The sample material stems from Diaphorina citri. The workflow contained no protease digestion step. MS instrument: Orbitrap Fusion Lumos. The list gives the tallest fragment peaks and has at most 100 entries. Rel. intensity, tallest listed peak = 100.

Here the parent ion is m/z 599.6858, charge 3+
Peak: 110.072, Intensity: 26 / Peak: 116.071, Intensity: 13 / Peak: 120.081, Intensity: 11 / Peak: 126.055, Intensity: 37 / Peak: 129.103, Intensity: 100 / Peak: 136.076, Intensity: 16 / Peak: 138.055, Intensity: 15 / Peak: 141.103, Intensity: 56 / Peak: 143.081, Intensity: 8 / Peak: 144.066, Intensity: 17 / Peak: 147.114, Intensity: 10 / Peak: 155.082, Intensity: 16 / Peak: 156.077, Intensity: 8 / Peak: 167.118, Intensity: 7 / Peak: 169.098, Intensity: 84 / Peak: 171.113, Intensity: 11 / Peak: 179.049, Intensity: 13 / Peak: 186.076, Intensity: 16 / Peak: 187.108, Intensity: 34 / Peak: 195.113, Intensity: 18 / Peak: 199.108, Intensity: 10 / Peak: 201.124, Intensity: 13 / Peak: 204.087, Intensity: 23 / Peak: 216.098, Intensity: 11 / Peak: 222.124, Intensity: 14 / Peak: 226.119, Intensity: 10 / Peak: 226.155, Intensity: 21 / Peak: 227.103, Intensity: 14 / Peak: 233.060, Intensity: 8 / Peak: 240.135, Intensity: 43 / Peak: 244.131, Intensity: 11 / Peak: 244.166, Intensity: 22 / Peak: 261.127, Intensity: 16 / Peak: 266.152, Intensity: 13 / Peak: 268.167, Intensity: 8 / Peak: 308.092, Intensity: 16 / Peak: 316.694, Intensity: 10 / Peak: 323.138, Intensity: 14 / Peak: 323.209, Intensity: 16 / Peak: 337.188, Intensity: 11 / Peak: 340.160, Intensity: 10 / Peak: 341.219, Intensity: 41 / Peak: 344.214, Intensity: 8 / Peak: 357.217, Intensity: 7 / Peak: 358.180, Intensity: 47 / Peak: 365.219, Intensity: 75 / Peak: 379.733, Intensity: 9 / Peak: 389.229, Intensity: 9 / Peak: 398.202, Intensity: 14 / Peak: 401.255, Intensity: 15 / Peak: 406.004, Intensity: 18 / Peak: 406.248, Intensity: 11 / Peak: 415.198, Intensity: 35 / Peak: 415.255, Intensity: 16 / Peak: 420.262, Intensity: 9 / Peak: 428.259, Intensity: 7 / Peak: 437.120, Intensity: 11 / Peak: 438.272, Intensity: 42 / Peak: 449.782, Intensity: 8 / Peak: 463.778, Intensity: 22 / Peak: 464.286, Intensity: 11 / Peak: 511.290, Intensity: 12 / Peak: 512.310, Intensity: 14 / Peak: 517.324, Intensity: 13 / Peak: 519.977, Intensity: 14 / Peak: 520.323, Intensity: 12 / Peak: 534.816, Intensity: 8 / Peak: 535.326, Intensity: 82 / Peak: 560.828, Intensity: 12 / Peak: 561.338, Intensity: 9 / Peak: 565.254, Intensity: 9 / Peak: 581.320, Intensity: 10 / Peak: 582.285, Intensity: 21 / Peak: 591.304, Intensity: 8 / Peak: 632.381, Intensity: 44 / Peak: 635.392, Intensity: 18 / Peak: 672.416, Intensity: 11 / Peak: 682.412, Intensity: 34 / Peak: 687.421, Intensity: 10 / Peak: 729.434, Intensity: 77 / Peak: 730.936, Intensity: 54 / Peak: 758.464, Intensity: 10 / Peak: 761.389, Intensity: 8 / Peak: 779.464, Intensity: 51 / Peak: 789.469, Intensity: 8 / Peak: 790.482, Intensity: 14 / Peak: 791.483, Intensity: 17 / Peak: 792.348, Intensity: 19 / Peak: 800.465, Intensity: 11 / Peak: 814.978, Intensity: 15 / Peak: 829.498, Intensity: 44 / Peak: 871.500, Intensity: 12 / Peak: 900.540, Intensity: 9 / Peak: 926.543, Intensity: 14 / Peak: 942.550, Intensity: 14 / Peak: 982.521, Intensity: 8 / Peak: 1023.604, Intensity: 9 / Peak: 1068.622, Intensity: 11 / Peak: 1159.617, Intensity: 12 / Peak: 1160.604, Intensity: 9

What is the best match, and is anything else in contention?
APAPPPPKVAAAPPPPPPK [firm]

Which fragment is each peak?
- 129.10: y1-H2O+
- 141.10: a2+
- 143.08: int. AA
- 147.11: y1+
- 167.12: int. PP-CO
- 169.10: b2+
- 171.11: y3++
- 195.11: int. PP
- 222.12: b3-H2O+
- 226.16: y2-H2O+
- 240.14: b3+
- 244.17: y2+
- 266.15: int. PAP
- 268.17: y5++
- 316.69: y6++
- 323.21: y3-H2O+
- 337.19: b4+
- 341.22: y3+
- 365.22: y7++
- 420.26: y4-H2O+
- 428.26: b9++
- 438.27: y4+
- 463.78: b10++
- 519.98: y16+++
- 534.82: b12++
- 535.33: y5+
- 632.38: y6+
- 682.41: y14++
- 729.43: y7+
- 730.94: y15++
- 779.46: y16++
- 800.47: y8+
- 814.98: y17++
- 871.50: y9+
- 926.54: b10+
- 942.55: y10+
- 1068.62: b12+